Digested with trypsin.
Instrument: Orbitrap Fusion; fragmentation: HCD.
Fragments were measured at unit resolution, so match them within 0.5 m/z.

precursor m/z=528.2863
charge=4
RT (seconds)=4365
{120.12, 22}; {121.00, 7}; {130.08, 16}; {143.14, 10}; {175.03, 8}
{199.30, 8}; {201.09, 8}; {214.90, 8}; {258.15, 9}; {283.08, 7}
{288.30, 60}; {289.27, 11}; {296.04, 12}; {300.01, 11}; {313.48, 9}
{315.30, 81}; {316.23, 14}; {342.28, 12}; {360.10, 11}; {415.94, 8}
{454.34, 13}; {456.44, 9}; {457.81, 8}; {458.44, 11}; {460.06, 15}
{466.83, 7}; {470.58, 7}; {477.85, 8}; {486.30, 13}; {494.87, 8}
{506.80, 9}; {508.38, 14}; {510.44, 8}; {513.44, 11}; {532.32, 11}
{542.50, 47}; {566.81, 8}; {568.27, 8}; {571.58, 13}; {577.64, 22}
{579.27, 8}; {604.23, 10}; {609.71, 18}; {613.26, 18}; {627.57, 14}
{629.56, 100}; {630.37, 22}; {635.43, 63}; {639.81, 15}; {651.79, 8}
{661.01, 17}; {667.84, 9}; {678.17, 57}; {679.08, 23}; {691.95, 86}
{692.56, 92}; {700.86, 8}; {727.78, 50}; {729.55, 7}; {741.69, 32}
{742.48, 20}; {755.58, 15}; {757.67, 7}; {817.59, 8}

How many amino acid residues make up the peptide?
The peptide has 17 residues.

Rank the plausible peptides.
VRAWLEGRDWLVPEDIR [near certain]

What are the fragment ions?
{"288.30": "y2", "315.30": "y5++", "513.44": "b4", "532.32": "y4", "542.50": "b9++", "629.56": "y5", "630.37": "y5 M+1", "635.43": "b10++", "691.95": "b11++", "741.69": "b12++", "755.58": "b6"}